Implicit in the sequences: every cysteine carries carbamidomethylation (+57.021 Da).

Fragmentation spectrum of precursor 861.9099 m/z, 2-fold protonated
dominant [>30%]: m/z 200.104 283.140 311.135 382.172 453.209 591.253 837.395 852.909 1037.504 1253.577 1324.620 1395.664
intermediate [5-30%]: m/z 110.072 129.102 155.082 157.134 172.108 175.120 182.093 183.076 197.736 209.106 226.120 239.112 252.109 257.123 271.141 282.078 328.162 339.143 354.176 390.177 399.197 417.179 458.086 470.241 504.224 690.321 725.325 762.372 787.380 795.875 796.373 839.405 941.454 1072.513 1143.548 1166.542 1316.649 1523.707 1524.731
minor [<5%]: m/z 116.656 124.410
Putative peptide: QAGAAASESLFVSNHAY - 0.99
Mods: none
Molecular formula: C75H111N21O26
Calculated mass: 1721.8009 Da
Mass error: +2.5 ppm
Bond coverage: 12 of 16
Organism: Homo sapiens
Precursor neutral mass: 1721.805 Da
Residues whose order the peaks leave open: Q1-A2, S9-L10, H15-Y17
Identified fragments: 390.177 [y3 +HAY] | 504.224 [y4 +N] | 591.253 [y5 +S] | 690.321 [y6 +V] | 837.395 [y7 +F] | 1037.504 [y9 +SL] | 1166.542 [y10 +E] | 1253.577 [y11 +S] | 1324.620 [y12 +A] | 1395.664 [y13 +A] | 1523.707 [y15 +GA] | 762.372 [y15 2+] | 200.104 [b2 +QA] | 257.123 [b3 +G] | 328.162 [b4 +A] | 399.197 [b5 +A] | 470.241 [b6 +A] | 725.325 [y14-NH3 2+] | 182.093 [b2-H2O] | 183.076 [b2-NH3] | 239.112 [b3-H2O] | 311.135 [b4-NH3] | 382.172 [b5-NH3] | 453.209 [b6-NH3] | 1524.731 [b16-NH3] | 172.108 [a2] | 852.909 [parent-H2O 2+] | 252.109 [int(NH)] | 271.141 [int(AGAA)] | 339.143 [int(SNH)] | 110.072 [imm(H)]

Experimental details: The specimen is from Homo sapiens. Fragment ions were generated by HCD.